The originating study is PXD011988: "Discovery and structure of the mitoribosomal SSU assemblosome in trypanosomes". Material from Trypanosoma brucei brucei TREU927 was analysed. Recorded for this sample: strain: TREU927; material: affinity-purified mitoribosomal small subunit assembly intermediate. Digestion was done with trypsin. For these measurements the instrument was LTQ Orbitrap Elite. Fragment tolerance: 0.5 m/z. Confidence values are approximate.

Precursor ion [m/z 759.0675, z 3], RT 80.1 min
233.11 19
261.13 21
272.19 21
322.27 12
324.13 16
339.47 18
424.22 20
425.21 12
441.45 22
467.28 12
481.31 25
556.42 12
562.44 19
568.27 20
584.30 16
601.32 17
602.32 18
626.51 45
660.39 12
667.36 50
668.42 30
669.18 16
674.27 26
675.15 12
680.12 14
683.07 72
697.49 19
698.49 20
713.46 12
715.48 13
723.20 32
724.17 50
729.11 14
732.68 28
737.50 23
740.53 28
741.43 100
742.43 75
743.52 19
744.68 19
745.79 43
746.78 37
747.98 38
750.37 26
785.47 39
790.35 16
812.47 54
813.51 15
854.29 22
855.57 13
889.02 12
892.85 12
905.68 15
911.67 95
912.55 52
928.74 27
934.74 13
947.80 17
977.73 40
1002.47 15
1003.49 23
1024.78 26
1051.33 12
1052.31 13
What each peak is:
m/z 322.27: y2
m/z 562.44: b10²⁺
m/z 626.51: b11²⁺
m/z 683.07: b12²⁺
m/z 697.49: y5 or y11²⁺
m/z 732.68: b13²⁺
m/z 745.79: y12²⁺
m/z 785.47: b7
m/z 790.35: b14²⁺
m/z 812.47: y6
m/z 813.51: y6 M+1
m/z 905.68: y15²⁺
m/z 911.67: y7
m/z 912.55: y7 M+1
m/z 977.73: b17²⁺
m/z 1024.78: y8
m/z 1051.33: b18²⁺
Sequence: NTIHYGVPIQQIVDEFVFR [0.99]
Formula: C106H159N27O29 | Monoisotopic mass: 2274.1797 Da | Error: +0.4 ppm | Intensity explained: 35% | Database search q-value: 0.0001 | Organism: Trypanosoma brucei | Measured neutral mass: 2274.181 Da